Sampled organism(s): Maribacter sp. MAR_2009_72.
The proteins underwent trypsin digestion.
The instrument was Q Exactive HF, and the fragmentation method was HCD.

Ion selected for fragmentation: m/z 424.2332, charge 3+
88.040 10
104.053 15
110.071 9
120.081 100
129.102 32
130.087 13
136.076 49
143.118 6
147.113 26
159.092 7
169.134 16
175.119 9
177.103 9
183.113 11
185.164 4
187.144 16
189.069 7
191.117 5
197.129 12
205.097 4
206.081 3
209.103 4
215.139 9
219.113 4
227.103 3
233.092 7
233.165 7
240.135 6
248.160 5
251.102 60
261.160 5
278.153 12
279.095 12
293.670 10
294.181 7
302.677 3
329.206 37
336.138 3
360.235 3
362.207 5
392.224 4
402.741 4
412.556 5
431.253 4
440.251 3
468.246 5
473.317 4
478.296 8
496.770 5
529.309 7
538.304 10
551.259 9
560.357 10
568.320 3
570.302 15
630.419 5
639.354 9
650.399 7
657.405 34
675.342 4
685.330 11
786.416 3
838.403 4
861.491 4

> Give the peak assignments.
- M immonium, 104.053
- b(2)-H2O²⁺, 120.081
- y(1)-H2O, 129.102
- y(1)-NH3, 130.087
- y(1), 147.113
- b(2)-NH3, 240.135
- y(2), 278.153
- internal FTI, 362.207
- b(4)-NH3, 468.246
- y(4), 538.304
- y(5), 639.354
- y(6), 786.416

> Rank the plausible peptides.
QKEVFTIFMK [near certain]
Another precursor seems to contribute: DYMGFPSLGRK, charge 3, m/z 424.21; its peaks: b(2) 279.095, y(3) 360.235, y(4) 473.317, y(6) 657.405, y(8) 861.491